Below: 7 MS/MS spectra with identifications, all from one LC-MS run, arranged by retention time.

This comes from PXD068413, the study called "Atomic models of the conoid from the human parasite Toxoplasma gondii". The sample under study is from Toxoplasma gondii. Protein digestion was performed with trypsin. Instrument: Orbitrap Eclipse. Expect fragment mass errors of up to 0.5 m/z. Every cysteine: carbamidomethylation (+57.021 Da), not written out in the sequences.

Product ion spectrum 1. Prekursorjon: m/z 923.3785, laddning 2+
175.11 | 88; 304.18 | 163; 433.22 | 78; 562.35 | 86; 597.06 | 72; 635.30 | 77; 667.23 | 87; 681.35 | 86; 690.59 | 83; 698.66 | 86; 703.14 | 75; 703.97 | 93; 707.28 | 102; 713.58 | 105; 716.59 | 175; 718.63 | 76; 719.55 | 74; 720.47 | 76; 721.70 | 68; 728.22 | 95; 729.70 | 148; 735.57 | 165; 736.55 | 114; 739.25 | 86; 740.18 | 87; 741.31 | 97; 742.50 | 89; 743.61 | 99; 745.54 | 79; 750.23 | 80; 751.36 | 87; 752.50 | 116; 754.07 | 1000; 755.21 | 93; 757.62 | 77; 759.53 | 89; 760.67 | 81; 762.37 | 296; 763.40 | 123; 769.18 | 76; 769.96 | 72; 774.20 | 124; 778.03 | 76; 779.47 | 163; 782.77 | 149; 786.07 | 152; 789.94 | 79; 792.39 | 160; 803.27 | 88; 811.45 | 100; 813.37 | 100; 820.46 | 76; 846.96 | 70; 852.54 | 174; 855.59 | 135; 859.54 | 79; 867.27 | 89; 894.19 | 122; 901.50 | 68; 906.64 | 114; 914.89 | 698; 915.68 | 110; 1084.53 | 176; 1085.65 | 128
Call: HSDTRGEEGDAEEEER
ID confidence: high, 99%
Protein's organism: Toxoplasma gondii
Observed mass: 1844.742 Da
Labelled peaks:
- 175.11: y1
- 304.18: y2
- 433.22: y3
- 562.35: y4
- 754.07: y13++
- 762.37: y6
- 763.40: y6 isotope
- 811.45: y14++
- 859.54: y7-H2O
- 1084.53: b10
- 1085.65: b10 isotope

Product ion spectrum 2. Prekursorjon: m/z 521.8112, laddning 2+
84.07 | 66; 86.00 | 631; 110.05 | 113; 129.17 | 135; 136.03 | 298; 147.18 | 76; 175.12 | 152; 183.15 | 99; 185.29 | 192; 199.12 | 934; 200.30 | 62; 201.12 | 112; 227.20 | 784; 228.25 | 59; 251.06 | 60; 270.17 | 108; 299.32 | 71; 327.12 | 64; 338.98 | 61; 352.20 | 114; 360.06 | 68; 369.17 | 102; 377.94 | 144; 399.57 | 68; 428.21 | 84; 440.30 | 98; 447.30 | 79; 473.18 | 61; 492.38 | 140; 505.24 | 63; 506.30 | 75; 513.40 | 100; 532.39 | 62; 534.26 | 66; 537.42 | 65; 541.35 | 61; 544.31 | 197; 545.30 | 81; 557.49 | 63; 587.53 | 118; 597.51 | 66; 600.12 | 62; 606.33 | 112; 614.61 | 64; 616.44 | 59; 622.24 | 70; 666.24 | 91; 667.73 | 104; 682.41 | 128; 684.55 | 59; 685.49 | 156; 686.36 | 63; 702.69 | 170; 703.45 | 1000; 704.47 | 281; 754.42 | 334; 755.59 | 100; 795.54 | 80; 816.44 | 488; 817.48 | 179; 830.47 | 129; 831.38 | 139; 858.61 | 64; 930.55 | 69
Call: LLLPTQTEK
ID confidence: high, 99%
Protein's organism: Toxoplasma gondii
Observed mass: 1041.608 Da
Labelled peaks:
- 129.17: y1-H2O
- 147.18: y1
- 199.12: a2
- 227.20: b2
- 352.20: y6++
- 505.24: y4
- 606.33: y5
- 666.24: b6
- 703.45: y6
- 704.47: y6 isotope
- 816.44: y7
- 817.48: y7 isotope

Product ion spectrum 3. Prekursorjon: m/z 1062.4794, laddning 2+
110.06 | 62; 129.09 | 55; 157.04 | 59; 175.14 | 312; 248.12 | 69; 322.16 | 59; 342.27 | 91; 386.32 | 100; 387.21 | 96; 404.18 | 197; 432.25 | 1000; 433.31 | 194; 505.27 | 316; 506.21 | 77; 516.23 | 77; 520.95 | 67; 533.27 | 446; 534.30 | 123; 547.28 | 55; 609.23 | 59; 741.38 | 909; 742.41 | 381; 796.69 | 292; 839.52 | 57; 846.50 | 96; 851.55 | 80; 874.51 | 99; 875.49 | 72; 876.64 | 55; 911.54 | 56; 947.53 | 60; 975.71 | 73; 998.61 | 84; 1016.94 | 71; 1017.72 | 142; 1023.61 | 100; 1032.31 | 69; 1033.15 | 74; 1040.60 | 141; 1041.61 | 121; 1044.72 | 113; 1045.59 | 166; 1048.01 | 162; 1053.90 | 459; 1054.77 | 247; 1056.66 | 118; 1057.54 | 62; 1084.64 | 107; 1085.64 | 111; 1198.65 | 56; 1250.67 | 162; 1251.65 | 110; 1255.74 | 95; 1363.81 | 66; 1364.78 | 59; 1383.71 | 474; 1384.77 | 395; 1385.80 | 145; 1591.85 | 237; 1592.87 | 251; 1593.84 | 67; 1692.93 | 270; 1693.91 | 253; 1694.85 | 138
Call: SCREPPFPLPSDGHDGAER
ID confidence: high, 99%
Protein's organism: Toxoplasma gondii
Observed mass: 2122.944 Da
Labelled peaks:
- 110.06: imm(H)
- 157.04: y1-H2O
- 175.14: y1
- 248.12: b2
- 386.32: b3-H2O
- 404.18: b3
- 432.25: y4
- 433.31: y4 isotope
- 505.27: a4
- 516.23: b4-NH3
- 520.95: y10++
- 533.27: b4
- 534.30: b4 isotope
- 547.28: y5
- 741.38: y7
- 742.41: y7 isotope
- 796.69: y15++
- 839.52: y8-NH3
- 846.50: a7
- 874.51: b7
- 975.71: b18++
- 1040.60: y10
- 1053.90: precursor-H2O++
- 1084.64: b9
- 1250.67: y12
- 1383.71: b12
- 1384.77: b12 isotope
- 1591.85: y15
- 1592.87: y15 isotope
- 1692.93: b15
- 1693.91: b15 isotope

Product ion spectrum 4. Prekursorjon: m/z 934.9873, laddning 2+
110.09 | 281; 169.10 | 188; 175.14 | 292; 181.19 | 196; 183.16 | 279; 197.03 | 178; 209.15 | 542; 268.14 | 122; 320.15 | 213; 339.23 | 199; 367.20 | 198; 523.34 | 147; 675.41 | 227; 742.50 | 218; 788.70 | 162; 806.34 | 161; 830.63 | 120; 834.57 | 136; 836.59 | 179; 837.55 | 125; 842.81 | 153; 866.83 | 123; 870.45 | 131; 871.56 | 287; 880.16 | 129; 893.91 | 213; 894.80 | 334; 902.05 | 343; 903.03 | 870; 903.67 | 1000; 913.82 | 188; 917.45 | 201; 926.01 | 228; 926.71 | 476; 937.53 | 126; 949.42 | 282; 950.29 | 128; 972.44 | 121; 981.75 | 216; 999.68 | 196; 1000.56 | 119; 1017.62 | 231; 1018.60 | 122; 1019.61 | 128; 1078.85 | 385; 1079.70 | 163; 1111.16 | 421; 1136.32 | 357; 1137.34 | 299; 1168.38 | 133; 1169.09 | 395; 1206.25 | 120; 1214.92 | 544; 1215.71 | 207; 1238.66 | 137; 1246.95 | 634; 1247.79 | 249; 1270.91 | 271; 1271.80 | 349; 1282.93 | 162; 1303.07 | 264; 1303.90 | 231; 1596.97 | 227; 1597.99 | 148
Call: HAENASM(+15.99)LQELLNVKR
ID confidence: fairly high, 90%
Protein's organism: Toxoplasma gondii
Observed mass: 1867.960 Da
Labelled peaks:
- 175.14: y1
- 181.19: a2
- 209.15: b2
- 320.15: b3-H2O
- 523.34: b5
- 742.50: y6
- 870.45: b8
- 871.56: y7
- 926.01: precursor-H2O++
- 999.68: y8
- 1000.56: y8 isotope

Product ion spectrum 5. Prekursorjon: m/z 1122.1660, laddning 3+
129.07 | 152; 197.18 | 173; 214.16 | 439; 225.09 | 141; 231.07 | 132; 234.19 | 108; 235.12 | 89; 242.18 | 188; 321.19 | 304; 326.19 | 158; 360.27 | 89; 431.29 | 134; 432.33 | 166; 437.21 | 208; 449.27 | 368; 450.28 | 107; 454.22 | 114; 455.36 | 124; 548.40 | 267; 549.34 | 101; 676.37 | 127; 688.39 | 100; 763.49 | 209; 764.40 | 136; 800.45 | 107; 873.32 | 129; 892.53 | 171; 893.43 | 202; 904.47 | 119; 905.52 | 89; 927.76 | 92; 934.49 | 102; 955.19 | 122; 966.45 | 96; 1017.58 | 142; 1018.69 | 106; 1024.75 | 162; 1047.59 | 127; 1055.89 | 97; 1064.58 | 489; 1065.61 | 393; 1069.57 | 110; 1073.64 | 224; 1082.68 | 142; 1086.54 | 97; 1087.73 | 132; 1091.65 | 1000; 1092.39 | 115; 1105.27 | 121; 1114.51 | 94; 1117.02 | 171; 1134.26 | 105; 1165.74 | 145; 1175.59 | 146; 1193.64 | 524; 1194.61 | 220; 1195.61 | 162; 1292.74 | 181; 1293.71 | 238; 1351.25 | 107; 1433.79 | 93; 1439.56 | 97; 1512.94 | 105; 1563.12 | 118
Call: QLTEESFSLGTKEDDSASM(+15.99)VEGDESQVQSSK
ID confidence: high, 99%
Protein's organism: Toxoplasma gondii
Observed mass: 3363.476 Da
Labelled peaks:
- 214.16: a2
- 234.19: y2
- 242.18: b2
- 321.19: y3
- 326.19: b3-NH3
- 431.29: y4-H2O
- 432.33: y4-NH3
- 449.27: y4
- 450.28: y4 isotope
- 454.22: b4-H2O
- 455.36: b4-NH3
- 548.40: y5
- 549.34: y5 isotope
- 676.37: y6
- 688.39: b6
- 763.49: y7
- 892.53: y8
- 893.43: y25+++
- 904.47: b8-H2O
- 1017.58: b9-H2O
- 1018.69: b9-H2O isotope
- 1047.59: y10-NH3
- 1064.58: y10
- 1065.61: y10 isotope
- 1086.54: y20++ or b20++
- 1165.74: y22++
- 1175.59: y11-H2O or b11-H2O
- 1193.64: y11 or b11
- 1292.74: y12 or b24-H2O++
- 1293.71: a12
- 1433.79: b13-NH3

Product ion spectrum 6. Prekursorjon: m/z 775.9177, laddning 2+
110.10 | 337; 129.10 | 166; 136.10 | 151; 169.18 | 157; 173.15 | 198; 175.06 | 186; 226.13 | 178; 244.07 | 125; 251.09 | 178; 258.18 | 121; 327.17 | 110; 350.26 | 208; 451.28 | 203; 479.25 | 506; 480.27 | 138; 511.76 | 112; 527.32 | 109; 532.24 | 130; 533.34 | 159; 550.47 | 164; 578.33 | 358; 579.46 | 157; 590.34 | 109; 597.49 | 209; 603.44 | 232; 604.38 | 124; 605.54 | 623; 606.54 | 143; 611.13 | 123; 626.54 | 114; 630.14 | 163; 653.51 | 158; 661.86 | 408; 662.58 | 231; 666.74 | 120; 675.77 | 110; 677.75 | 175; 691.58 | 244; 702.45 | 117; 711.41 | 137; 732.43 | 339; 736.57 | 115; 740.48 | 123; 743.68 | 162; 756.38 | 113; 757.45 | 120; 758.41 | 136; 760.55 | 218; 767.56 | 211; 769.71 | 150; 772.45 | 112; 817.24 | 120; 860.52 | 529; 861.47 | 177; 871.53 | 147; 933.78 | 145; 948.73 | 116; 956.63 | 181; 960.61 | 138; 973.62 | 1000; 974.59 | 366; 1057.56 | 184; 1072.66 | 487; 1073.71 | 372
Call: LDLHVLQEAAASQR
ID confidence: high, 99%
Protein's organism: Toxoplasma gondii
Observed mass: 1549.821 Da
Labelled peaks:
- 110.10: imm(H)
- 175.06: y1
- 451.28: a4
- 479.25: b4
- 480.27: b4 isotope
- 532.24: y5
- 550.47: a5
- 578.33: b5
- 579.46: b5 isotope
- 603.44: y6
- 605.54: y11++
- 661.86: y12++
- 691.58: b6
- 732.43: y7
- 860.52: y8
- 861.47: y8 isotope
- 948.73: b8
- 973.62: y9
- 974.59: y9 isotope
- 1072.66: y10
- 1073.71: y10 isotope

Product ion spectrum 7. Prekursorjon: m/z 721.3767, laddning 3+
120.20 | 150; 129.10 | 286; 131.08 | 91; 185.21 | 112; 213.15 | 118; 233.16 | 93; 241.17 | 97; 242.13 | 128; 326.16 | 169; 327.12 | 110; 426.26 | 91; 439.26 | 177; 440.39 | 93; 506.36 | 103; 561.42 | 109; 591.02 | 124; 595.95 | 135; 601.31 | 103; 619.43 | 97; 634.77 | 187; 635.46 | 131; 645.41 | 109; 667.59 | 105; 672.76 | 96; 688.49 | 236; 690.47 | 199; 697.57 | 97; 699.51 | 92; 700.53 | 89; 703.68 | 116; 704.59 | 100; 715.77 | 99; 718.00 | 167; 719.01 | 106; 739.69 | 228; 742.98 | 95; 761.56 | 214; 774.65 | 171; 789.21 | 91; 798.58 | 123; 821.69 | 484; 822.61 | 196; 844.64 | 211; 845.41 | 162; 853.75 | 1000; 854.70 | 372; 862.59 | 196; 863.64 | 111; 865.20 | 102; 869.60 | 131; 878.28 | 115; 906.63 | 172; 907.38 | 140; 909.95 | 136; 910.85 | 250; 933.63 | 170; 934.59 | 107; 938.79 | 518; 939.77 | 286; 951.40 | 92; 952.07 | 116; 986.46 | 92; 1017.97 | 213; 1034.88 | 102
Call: GAGTGIGTLEDEKATAAIM(+15.99)ALR
ID confidence: high, 99%
Protein's organism: Toxoplasma gondii
Observed mass: 2161.108 Da
Labelled peaks:
- 129.10: b2
- 506.36: y4
- 595.95: y11++
- 619.43: y5
- 690.47: y6
- 715.77: precursor-H2O+++
- 718.00: y13++
- 761.56: y7
- 774.65: y14++
- 844.64: y16-H2O++ or y8-H2O
- 853.75: y16++
- 862.59: y8
- 863.64: y8 isotope
- 933.63: y9
- 934.59: y9 isotope
- 938.79: y18++
- 1017.97: y20++